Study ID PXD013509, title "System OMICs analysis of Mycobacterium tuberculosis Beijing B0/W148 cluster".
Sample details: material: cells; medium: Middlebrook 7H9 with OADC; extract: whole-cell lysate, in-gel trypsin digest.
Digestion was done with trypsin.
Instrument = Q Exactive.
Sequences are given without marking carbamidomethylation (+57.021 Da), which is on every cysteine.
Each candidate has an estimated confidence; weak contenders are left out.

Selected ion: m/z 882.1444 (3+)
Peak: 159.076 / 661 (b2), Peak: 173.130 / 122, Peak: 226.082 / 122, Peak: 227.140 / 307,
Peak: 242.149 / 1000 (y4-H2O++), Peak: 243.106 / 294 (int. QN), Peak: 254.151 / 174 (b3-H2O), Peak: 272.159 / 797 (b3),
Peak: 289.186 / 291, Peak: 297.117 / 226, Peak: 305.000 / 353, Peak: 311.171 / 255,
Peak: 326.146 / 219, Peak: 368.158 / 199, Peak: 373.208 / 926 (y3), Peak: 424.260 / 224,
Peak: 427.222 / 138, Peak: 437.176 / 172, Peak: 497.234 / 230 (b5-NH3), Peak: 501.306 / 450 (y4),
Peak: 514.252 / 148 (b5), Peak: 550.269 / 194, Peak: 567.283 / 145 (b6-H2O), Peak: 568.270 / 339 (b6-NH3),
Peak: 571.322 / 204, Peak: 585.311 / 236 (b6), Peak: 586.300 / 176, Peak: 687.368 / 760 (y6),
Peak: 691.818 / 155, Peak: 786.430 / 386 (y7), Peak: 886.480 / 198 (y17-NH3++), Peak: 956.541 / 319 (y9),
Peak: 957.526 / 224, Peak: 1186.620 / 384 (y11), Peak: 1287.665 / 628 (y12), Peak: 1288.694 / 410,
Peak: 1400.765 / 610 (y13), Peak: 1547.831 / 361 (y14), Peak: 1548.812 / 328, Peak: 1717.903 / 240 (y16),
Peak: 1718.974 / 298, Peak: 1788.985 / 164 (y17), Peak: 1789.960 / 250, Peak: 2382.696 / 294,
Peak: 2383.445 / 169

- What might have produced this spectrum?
  SALQNAASIAGLFLTTEAVVADKPEK
Assignment confidence: 99%
Competing matches: none

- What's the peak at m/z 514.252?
  The signal at m/z 514.252 corresponds to b5, namely the first 5 residues (SALQN), charge 1+.

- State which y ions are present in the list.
  y3, y4, y6, y7, y9, y11, y12, y13, y14, y16 and y17.

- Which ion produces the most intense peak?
  The peak at m/z 242.149 is assigned to y4-H2O++, which represents the last 4 residues (KPEK), charge 2+ after loss of water.

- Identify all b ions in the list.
  b2, b3, b5 and b6.